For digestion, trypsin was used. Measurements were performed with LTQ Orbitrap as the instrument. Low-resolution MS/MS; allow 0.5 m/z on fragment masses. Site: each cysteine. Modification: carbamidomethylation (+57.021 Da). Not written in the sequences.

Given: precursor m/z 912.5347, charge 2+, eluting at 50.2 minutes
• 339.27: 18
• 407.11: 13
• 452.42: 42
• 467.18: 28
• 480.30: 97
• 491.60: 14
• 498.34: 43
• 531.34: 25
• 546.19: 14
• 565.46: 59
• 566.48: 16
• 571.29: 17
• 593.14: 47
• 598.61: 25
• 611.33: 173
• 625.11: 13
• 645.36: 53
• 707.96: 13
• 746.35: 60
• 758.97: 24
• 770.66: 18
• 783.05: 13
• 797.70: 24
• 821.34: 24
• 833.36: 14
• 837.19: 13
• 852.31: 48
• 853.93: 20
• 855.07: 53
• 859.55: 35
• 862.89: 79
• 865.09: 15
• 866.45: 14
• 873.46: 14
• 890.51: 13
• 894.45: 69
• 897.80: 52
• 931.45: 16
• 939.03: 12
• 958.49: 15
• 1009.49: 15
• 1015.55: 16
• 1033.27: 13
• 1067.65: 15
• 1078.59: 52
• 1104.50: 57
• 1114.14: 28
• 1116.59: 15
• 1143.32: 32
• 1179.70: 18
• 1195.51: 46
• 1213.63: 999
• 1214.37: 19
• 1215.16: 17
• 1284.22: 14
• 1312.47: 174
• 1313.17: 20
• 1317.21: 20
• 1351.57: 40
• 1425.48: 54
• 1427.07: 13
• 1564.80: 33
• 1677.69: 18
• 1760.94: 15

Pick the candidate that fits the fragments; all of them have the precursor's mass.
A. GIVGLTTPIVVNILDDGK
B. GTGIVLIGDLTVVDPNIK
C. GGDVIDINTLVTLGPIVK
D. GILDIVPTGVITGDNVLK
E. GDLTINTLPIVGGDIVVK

The answer is D.

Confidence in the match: 0.99
Explained peaks: 611.33 b6; 645.36 y6; 746.35 y7; 859.55 y8; 866.45 b9; 1078.59 b11; 1195.51 y12-H2O; 1213.63 y12; 1312.47 y13; 1351.57 b14; 1564.80 b16